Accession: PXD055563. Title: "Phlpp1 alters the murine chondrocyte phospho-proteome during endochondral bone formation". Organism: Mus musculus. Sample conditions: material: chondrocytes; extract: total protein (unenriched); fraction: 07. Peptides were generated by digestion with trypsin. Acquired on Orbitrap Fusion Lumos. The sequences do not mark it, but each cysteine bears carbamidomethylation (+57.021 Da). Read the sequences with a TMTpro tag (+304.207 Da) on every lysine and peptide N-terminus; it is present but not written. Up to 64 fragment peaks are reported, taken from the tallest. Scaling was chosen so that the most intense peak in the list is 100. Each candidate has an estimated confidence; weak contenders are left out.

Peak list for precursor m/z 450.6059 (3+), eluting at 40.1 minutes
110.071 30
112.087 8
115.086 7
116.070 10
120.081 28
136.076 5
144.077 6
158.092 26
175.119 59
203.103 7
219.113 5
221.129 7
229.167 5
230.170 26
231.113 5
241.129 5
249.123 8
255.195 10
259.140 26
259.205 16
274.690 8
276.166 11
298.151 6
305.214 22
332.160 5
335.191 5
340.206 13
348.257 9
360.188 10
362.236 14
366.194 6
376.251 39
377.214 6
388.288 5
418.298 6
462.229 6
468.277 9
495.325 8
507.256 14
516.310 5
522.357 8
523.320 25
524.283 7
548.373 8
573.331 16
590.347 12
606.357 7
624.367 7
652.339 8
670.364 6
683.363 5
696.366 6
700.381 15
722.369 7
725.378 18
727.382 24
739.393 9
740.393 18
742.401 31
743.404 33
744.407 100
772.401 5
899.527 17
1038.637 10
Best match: GPGGATGPK (highly likely, 90%)
Error: -0.1 ppm
Share of listed intensity explained: 8%
Bond coverage: 4 of 8
Protein match: Collagen, type IX, alpha 3 (Col9a3, A2ACT7)
Observed mass: 1348.796 Da
Peaks accounted for: 274.690 y2^2+ | 305.214 tag ion | 362.236 b1 | 516.310 b3 | 548.373 y2 | 573.331 b4